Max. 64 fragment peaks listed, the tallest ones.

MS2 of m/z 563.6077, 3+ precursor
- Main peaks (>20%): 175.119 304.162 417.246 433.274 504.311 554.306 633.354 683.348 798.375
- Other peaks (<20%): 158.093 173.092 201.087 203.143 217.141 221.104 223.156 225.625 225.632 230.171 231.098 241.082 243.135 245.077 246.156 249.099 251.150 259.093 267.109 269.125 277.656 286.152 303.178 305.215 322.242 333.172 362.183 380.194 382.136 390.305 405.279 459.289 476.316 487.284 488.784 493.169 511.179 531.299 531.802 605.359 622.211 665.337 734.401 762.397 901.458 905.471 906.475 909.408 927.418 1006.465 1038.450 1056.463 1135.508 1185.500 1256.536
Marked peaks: {"158.093": "y1-NH3+", "173.092": "int(AE-CO)", "175.119": "y1+", "201.087": "int(AE)", "223.156": "int(HL-CO)", "231.098": "int(EE-CO)", "241.082": "int(EE-H2O)", "243.135": "int(LE)", "245.077": "int(ED)", "249.099": "int(EH-H2O)", "251.150": "int(HL)", "259.093": "int(EE)", "267.109": "int(EH)", "277.656": "y4++", "286.152": "y2-H2O+", "304.162": "y2+", "305.215": "whole tag", "333.172": "y5-H2O++", "362.183": "int(EHL-H2O)", "380.194": "int(EHL)", "382.136": "int(DEH)", "405.279": "a1+", "417.246": "y3+", "433.274": "b1+", "476.316": "a2+", "487.284": "b2-NH3+", "504.311": "b2+", "511.179": "int(EDEH)", "554.306": "y4+", "605.359": "a3+", "633.354": "b3+", "665.337": "y5-H2O+", "683.348": "y5+", "734.401": "a4+", "762.397": "b4+", "798.375": "y6+", "909.408": "y7-H2O+", "927.418": "y7+", "1006.465": "b6+", "1038.450": "y8-H2O+", "1056.463": "y8+", "1135.508": "b7+", "1185.500": "y9+", "1256.536": "y10+"}
Candidate sequences:
  [TMTpro]-QAEEEDEHLER 99%
PTMs: a TMTpro tag on the N-terminus
Chemical formula: C63[13C]7H110N18[15N]2O28
Calculated monoisotopic mass: 1687.7974 Da
Matched intensity: 84%
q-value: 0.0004
From protein: EH domain binding protein 1 (Ehbp1, F1LVX2)
Location: 1198-1208
Protein's organism: Rattus norvegicus

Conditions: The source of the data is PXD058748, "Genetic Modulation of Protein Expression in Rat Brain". organism=Rattus norvegicus. Conditions of this sample: material: whole brain. Proteins were subjected to digestion with trypsin. Instrument: Orbitrap Fusion, HCD.